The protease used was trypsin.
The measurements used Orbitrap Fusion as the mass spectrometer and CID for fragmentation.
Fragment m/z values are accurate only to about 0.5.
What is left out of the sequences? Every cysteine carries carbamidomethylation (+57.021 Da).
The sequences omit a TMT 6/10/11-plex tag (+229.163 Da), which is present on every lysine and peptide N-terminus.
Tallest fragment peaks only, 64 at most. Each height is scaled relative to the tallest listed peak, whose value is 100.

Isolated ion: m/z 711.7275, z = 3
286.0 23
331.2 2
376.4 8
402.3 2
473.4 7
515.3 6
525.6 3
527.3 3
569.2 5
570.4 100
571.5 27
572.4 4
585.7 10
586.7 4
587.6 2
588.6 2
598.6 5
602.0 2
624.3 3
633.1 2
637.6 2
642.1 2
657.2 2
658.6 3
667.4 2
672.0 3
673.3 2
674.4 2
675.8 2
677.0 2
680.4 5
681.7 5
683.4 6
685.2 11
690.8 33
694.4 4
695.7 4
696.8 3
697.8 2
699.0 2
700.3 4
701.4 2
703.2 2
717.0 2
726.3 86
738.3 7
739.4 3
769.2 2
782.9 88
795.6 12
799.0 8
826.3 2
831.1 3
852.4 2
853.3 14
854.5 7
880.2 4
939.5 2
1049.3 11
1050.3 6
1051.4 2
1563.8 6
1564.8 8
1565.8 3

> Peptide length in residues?
The peptide is 15 residues long.

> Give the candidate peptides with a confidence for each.
FM(+15.99)TLDPVSQDALPPK, 0.99

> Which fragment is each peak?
{"376.4": "y1", "473.4": "y2", "570.4": "y3", "286.0": "y3 2+", "683.4": "y4", "738.3": "b4", "853.3": "b5", "1049.3": "b7", "690.8": "b10 2+", "726.3": "b11 2+", "1563.8": "b12", "782.9": "b12 2+", "831.1": "b13 2+", "571.5": "y3 isotope", "739.4": "b4 isotope", "854.5": "b5 isotope", "1050.3": "b7 isotope"}